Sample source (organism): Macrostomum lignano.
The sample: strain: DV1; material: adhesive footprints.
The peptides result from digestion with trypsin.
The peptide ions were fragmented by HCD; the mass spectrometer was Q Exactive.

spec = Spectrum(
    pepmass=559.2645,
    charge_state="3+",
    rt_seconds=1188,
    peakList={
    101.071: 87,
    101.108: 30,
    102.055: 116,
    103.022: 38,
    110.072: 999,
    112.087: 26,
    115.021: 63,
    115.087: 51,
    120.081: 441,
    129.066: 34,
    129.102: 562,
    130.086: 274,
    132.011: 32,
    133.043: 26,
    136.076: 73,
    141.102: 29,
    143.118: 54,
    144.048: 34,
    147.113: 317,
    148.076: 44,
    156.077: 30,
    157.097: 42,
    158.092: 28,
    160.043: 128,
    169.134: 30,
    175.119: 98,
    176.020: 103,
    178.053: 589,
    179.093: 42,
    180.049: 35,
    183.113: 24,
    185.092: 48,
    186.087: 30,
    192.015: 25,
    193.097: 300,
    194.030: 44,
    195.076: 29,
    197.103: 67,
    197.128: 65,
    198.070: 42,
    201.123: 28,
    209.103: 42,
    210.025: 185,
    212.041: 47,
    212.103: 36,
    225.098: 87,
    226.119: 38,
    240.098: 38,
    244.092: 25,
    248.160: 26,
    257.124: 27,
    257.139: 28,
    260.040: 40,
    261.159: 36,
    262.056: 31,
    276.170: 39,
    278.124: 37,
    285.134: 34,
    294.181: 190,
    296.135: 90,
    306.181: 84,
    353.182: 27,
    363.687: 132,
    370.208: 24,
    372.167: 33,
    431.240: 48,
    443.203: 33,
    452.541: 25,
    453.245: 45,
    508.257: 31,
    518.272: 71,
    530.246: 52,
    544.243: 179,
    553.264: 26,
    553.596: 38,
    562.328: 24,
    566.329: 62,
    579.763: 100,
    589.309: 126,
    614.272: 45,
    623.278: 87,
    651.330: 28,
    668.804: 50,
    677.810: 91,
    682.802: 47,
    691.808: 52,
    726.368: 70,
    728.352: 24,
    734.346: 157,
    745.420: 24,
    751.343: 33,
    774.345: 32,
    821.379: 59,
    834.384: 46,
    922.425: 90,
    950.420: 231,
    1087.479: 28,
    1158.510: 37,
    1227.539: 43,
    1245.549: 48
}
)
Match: (cam)-YIREDSEHASHFK (80%)
Fragment annotation: 147.113 y1, 294.181 y2, 431.240 y3, 518.272 y4, 589.309 y5, 726.368 y6, 363.687 y6++, 728.352 y12++, 734.346 b5, 821.379 b6, 950.420 b7, 1087.479 b8, 544.243 b8++, 1158.510 b9, 579.763 b9++, 1245.549 b10, 623.278 b10++, 691.808 b11++, 129.102 y1-H2O, 130.086 y1-NH3, 276.170 y2-H2O, 1227.539 b10-H2O, 614.272 b10-H2O++, 682.802 b11-H2O++, 193.097 a1, 306.181 a2, 922.425 a7, 553.264 parent-H2O+++, 197.103 internal-SH-CO, 209.103 internal-HA, 225.098 internal-SH, 257.139 internal-HF-CO, 278.124 internal-HAS-H2O, 285.134 internal-HF, 296.135 internal-HAS, 372.167 internal-SHF, 443.203 internal-ASHF, 101.108 Imm-K, 102.055 Imm-E, 110.072 Imm-H, 112.087 Imm-R-NH3, 120.081 Imm-F, 136.076 Imm-Y, 553.596 parent-H2O+++ M+1